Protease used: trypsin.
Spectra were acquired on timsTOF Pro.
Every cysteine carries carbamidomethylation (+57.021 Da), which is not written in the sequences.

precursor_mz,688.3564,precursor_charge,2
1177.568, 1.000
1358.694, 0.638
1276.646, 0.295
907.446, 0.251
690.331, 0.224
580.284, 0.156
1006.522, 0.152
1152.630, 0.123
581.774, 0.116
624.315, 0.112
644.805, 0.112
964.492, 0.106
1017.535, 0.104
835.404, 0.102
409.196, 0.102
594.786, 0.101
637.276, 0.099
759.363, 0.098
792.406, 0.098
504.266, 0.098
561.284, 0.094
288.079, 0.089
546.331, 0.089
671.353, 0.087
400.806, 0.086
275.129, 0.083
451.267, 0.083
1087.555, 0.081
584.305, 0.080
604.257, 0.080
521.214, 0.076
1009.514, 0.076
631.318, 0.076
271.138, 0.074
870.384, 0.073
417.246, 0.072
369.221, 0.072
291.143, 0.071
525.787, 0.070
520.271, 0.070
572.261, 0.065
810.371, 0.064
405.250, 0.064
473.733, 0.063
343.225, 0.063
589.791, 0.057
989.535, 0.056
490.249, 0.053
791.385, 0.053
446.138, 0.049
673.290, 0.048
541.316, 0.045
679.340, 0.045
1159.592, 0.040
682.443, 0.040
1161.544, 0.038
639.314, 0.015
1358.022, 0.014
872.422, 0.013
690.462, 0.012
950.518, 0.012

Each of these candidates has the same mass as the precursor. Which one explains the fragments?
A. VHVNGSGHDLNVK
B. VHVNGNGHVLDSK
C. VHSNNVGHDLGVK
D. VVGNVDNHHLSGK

The answer is D, VVGNVDNHHLSGK. b and y ions matched: 1 for A, 1 for B, 1 for C and 8 for D.

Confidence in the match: 99%
Annotation: 409.196 -> b(8)-H2O++, 451.267 -> b(5)-H2O, 541.316 -> y(5), 580.284 -> y(11)-H2O++, 584.305 -> b(6), 679.340 -> parent-H2O++, 792.406 -> y(7), 835.404 -> b(8), 907.446 -> y(8), 1006.522 -> y(9), 1177.568 -> y(11), 1276.646 -> y(12)